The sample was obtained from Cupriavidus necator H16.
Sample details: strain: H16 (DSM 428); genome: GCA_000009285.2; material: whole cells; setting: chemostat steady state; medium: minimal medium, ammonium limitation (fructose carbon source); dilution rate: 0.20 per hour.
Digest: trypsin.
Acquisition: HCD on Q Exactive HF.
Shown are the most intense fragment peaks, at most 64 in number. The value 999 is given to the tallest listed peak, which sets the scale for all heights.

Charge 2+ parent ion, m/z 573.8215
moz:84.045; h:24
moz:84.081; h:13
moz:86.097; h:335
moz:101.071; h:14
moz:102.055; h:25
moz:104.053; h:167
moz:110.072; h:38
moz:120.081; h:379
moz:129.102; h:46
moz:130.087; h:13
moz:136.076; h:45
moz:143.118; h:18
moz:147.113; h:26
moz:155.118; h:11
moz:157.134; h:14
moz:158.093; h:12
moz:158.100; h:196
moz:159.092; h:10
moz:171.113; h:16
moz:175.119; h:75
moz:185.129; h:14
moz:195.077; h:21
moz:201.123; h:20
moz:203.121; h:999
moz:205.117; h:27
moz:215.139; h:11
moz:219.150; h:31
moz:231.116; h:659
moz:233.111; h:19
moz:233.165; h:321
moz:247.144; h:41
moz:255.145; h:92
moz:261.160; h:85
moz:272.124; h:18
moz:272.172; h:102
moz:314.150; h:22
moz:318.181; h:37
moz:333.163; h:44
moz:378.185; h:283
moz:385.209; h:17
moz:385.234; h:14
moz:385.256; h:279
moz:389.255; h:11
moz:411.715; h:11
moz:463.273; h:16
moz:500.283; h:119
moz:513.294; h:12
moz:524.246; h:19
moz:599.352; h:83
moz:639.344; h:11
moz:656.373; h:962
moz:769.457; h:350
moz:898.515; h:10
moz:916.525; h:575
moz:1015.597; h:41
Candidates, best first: {"MVFIGVDLPR": "99%"}
Molecular formula: C53H87N13O13S; Mass error: +1.5 ppm; Explained intensity: 89%; Bond coverage: 9 of 9; Measured neutral mass: 1145.628 Da
Peak labels:
86.097	L/I immonium
104.053	M immonium
120.081	F immonium
143.118	internal-IG-28
158.093	y1-17
171.113	internal-IG
175.119	y1
203.121	a2
219.150	internal-VF-28
231.116	b2
233.165	internal-FI-28
247.144	internal-VF
255.145	y2-17
261.160	internal-FI
272.124	internal-GVD
272.172	y2
318.181	internal-FIG
378.185	b3
385.209	internal-IGVD
385.234	y7^2
385.256	y3
500.283	y4
599.352	y5
639.344	y6-17
656.373	y6
769.457	y7
898.515	y8-18
916.525	y8
1015.597	y9